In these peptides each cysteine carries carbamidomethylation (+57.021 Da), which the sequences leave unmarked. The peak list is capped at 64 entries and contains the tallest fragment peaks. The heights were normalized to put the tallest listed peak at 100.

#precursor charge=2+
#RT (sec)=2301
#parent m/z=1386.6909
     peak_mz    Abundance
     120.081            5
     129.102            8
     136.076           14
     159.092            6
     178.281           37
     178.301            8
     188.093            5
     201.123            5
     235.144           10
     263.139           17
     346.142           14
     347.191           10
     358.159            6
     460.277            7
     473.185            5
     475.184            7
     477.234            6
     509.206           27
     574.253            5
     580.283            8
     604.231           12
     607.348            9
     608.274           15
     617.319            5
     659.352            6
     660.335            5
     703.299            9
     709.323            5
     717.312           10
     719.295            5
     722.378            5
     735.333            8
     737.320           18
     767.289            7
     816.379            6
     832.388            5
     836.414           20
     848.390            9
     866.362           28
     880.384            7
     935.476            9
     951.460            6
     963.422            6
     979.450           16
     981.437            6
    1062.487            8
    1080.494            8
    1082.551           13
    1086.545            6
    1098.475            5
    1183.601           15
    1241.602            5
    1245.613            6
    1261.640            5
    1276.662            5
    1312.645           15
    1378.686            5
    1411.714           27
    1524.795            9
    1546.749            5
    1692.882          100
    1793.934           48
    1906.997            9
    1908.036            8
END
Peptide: YVMDVEEITPAIVETFVNDFLAEK (99%)
Mods: none
Theoretical neutral mass: 2771.3616 Da
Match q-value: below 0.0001
Protein match: Nucleoredoxin (Nxn, P97346)
Residues: 406-429
Protein's organism: Mus musculus
Neutral mass: 2771.367 Da
Order taken from the database: Y1-V2, M3-D4, P10-A11, A22-K24
Assignments: 1692.882 is y15, 1793.934 is y16, 866.362 is b7, 1411.714 is y12, 509.206 is b4, 836.414 is y7, 737.320 is b6, 263.139 is b2, 979.450 is b8, 1312.645 is y11, 608.274 is b5, 1183.601 is y10, 136.076 is imm. Y, 346.142 is internal VMD, 1082.551 is y9, 347.191 is y3, 235.144 is a2, 935.476 is y8, 607.348 is y5, 1524.795 is y13, 1080.494 is b9, 1062.487 is b9-18, 580.283 is a5, 129.102 is y1-18, 460.277 is y4, 475.184 is internal MDVE, 477.234 is internal VETF, 358.159 is internal VEE, 722.378 is y6, 709.323 is a6, 473.185 is internal DVEE, 120.081 is imm. F

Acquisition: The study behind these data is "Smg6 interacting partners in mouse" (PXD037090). The sample was taken from Mus musculus. Sample conditions: material: chromatoid body from testis; genotype: control (Smg6 floxed, Ngn3-Cre negative); extract: DDX4 immunoprecipitation (chromatoid body isolation). The protease used was trypsin. Spectra were acquired by HCD fragmentation; the instrument was LTQ Orbitrap Elite.